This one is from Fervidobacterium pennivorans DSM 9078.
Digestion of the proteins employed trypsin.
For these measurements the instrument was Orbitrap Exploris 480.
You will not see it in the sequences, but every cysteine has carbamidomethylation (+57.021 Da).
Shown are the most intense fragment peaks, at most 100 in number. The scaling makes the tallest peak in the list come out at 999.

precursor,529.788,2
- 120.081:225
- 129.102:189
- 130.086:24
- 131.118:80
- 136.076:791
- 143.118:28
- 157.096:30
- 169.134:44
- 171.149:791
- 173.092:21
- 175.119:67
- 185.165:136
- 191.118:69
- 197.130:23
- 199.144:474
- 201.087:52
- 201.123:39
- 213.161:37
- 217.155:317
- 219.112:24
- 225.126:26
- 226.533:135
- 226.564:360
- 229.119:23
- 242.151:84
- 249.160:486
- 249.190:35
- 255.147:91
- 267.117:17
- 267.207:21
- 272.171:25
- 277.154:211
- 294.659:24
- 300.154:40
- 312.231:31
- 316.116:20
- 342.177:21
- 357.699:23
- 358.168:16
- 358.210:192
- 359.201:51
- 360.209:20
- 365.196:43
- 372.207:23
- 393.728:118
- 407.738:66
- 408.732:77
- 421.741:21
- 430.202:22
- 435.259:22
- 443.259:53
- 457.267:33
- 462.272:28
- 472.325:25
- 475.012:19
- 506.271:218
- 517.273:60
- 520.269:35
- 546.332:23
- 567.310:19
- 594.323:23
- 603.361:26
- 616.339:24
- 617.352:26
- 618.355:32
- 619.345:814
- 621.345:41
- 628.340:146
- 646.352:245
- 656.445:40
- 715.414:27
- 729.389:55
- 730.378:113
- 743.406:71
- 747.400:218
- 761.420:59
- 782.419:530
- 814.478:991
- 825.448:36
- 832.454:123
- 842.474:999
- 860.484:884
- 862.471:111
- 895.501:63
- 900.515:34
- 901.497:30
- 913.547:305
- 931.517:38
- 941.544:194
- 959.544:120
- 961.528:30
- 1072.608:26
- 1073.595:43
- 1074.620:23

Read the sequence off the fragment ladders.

The precursor appears at m/z 529.788 with charge 2+; its neutral mass is 1057.561 Da.

The y ladder begins at 19.018 (water plus a proton) and is read from the C-terminus:
y1 175.119: +156.101 = R
y2 272.171: +97.052 = P
y3 359.201: +87.030 = S
y4 506.271: +147.070 = F
y6 782.419: +276.148 = possibly L/I + Y
y7 895.501: +113.082 = L/I
The gap from the last y ion to the whole peptide (MH+) is 163.07, which corresponds to Y

That gives YL<276.148>FSPR; these steps do not settle the rest. L stands for leucine or isoleucine, which have the same mass.

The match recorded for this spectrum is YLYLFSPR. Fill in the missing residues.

- YL: calculated 276.147, observed 276.148
Whole peptide: calculated 1057.560 Da, measured 1057.561.

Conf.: confident
Peak assignments: F immonium at 120.081, Y immonium at 136.076, y1 at 175.119, a2 at 249.160, y2-NH3 at 255.147, y2 at 272.171, b2 at 277.154, y3-NH3 at 342.177, y3 at 359.201, y4 at 506.271, y6 at 782.419, y7 at 895.501